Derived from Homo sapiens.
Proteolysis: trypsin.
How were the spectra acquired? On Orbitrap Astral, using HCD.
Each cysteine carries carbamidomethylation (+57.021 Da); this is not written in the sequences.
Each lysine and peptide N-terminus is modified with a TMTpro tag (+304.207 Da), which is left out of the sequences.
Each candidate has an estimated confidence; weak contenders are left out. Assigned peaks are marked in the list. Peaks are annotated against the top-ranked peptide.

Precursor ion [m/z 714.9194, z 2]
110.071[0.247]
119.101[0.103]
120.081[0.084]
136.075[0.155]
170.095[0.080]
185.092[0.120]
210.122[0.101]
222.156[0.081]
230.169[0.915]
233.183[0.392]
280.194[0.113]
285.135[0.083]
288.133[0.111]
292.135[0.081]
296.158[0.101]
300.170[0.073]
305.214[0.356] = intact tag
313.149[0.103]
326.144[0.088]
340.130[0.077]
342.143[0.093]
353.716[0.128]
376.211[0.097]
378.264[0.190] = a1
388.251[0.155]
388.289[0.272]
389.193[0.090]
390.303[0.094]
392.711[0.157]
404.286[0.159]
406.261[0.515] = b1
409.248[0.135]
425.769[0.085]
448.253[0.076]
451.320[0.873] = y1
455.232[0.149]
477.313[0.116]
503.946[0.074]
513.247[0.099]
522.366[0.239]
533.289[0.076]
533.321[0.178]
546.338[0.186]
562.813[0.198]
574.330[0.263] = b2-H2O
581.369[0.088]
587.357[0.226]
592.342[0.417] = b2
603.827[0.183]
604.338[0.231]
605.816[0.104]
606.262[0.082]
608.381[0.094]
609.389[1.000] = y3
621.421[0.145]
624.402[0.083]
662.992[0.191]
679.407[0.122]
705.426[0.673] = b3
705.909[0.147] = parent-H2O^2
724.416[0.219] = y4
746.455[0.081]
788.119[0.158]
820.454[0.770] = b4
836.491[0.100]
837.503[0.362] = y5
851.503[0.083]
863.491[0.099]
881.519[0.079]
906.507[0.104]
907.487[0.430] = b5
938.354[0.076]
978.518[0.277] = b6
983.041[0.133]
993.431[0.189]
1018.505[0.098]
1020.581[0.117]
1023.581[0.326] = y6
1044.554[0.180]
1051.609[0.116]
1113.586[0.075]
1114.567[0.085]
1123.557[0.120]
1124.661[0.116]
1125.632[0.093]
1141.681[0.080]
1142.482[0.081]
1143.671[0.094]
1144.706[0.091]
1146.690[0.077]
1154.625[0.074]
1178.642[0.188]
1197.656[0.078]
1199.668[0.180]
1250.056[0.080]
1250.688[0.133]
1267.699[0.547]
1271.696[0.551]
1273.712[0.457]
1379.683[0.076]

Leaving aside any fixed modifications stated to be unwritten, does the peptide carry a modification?
Nope.

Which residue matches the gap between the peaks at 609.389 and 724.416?
The distance between the peaks is 115.027, which fits the residue mass of aspartate (D), 115.027.

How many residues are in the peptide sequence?
Peptide length = 7 residues.

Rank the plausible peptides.
TWLDSAK 99%

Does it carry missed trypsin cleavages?
None.